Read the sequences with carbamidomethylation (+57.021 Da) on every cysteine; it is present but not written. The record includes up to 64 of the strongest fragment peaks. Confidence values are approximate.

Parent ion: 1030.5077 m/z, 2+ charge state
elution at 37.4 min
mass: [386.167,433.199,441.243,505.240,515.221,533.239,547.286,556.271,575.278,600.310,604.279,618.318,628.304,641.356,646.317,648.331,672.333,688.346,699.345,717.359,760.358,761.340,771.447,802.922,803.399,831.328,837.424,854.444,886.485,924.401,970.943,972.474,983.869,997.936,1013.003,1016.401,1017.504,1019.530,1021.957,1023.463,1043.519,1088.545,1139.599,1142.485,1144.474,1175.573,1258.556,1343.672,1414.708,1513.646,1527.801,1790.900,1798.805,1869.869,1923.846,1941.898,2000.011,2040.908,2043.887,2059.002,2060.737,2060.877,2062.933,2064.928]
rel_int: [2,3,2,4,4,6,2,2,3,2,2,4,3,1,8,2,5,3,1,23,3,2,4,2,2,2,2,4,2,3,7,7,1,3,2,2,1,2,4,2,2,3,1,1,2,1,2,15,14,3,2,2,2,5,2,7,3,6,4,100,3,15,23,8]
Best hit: AAGADFIAPSAAMDGQVQAIR - 90%
Modified residues: none
Chemical formula: C88H142N26O29S
Calculated mass: 2059.0157 Da
Precursor error: -7.2 ppm
Backbone bonds with an ion: 8 of 20
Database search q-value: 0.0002
Observed mass: 2059.001 Da
Matched peaks: 771.447 (y7), 886.485 (y8), 1017.504 (y9), 1088.545 (y10), 1343.672 (y13), 672.333 (y13 2+), 1414.708 (y14), 1527.801 (y15), 386.167 (b5), 533.239 (b6), 646.317 (b7), 717.359 (b8), 972.474 (b11), 1043.519 (b12), 515.221 (b6-H2O), 628.304 (b7-H2O), 699.345 (b8-H2O), 505.240 (a6)

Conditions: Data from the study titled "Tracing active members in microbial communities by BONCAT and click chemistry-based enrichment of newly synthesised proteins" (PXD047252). Species in the dataset: Saccharomyces cerevisiae and Escherichia coli str. K-12 substr. W3110. Recorded for this sample: extract: newly synthesised protein eluate (amino acid-blocked streptavidin beads). Protein cleavage by trypsin. Which instrument? Bruker Daltonics timsTOF series.